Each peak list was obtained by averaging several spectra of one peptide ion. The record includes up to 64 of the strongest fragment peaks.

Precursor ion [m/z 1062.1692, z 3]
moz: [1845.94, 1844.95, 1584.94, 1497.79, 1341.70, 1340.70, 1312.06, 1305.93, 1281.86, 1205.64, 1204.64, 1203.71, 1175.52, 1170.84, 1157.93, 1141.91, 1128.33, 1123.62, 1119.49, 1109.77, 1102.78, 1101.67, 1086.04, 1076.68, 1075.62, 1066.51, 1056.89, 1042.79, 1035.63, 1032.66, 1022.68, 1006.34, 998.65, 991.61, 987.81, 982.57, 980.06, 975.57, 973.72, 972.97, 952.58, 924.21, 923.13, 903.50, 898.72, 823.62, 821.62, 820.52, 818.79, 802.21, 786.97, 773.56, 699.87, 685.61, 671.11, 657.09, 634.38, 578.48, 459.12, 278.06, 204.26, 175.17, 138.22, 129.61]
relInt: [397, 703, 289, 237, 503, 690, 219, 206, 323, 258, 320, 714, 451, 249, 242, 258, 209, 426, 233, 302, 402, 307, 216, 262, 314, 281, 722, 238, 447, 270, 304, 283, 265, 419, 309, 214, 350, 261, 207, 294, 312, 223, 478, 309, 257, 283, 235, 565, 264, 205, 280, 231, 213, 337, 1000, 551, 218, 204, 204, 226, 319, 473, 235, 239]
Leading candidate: RAAGYSVDQSPAHPYSSESAGYGLVASSVDR
ID confidence: highly likely
Modified residues: none | Theoretical neutral mass: 3183.4857 Da | Cleavages seen: 13 of 30 | Residues whose order the peaks leave open: R1-D8, P11-A12, P14-Y15, S17-E18, S19-A20, G21-Y22, G23-V25, S27-D30
Assignments:
- y1, 175.17
- a6, 578.48
- y6, 634.38
- b13²⁺, 671.11
- b8, 820.52
- b8 M+1, 821.62
- y9, 903.50
- y18²⁺, 923.13
- b18²⁺, 952.58
- y19-H2O²⁺, 982.57
- y19²⁺, 991.61
- b20-H2O²⁺, 1022.68
- b10, 1035.63
- y10 or y21-H2O²⁺, 1066.51
- y21²⁺, 1075.62
- y22²⁺, 1119.49
- y11, 1123.62
- b22²⁺, 1141.91
- b12, 1203.71
- b12 M+1, 1204.64
- y13, 1281.86
- b26²⁺, 1312.06
- b13, 1340.70
- b13 M+1, 1341.70
- y15, 1497.79
- y16, 1584.94
- y18, 1844.95
- y18 M+1, 1845.94

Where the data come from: The specimen is from Zea mays. The spectra were recorded with HCD fragmentation. The fragment scans are low resolution (about ±0.5 m/z).